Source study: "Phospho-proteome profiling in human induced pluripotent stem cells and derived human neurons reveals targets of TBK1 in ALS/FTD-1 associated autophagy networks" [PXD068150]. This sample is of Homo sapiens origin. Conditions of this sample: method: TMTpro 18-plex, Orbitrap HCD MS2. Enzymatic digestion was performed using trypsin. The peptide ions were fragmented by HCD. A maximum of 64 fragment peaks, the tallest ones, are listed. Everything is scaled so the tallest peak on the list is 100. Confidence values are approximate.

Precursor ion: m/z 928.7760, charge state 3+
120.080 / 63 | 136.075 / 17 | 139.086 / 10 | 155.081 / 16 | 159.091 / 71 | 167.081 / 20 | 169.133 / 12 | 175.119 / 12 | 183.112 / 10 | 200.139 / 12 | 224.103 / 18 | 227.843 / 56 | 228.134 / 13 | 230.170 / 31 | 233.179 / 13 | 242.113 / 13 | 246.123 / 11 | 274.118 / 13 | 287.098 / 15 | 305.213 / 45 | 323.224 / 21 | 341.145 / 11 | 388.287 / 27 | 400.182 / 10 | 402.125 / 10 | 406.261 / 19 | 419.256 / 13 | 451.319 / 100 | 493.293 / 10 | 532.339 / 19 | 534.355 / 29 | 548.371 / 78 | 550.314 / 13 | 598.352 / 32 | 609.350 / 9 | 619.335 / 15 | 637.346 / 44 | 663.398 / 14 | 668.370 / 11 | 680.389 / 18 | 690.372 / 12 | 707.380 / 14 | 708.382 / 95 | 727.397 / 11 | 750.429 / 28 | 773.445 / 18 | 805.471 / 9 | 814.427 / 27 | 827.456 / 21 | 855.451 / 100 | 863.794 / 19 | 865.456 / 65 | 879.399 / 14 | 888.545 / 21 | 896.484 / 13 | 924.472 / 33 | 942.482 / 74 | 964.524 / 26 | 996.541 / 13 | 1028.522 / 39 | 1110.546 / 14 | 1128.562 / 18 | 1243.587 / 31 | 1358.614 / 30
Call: [TMTpro]-TSGSAFSWDDNGNLVDSEM[Oxidation]K[TMTpro], 0.99
Modifications: a TMTpro tag on the N-terminus, oxidation on M19 and a TMTpro tag on K20 | Molecular formula: C106[13C]14H184N26[15N]4O43S | Cleavages seen: 15 of 19 | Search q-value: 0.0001 | Protein match: Isoform 5 of M-phase inducer phosphatase 3 (CDC25C, P30307-4) | Protein positions: 72-91 | Order not shown by the fragments: N11-L14, V15-D16
Labelled peaks: 451.319 (y1+), 855.451 (b6+), 708.382 (b5+), 942.482 (b7+), 159.091 (immonium W), 865.456 (y5-CH4SO+), 120.080 (immonium F), 305.213 (cleaved tag), 637.346 (b4+), 1028.522 (y6+), 924.472 (b7-H2O+), 598.352 (y2+), 1243.587 (b9+), 1358.614 (b10+), 534.355 (y2-CH4SO+), 750.429 (y4-CH4SO+), 814.427 (y4+), 964.524 (y6-CH4SO+), 827.456 (a6+), 406.261 (b1+), 1128.562 (b8+), 680.389 (a5+), 287.098 (internal DNG), 619.335 (b4-H2O+), 1110.546 (b8-H2O+), 663.398 (y3-CH4SO+), 228.134 (internal NL), 274.118 (internal SW), 550.314 (b3+), 200.139 (internal NL-CO), 690.372 (b5-H2O+), 727.397 (y3+), 246.123 (internal SW-CO), 402.125 (internal DDNG), 493.293 (b2+), 609.350 (a4+)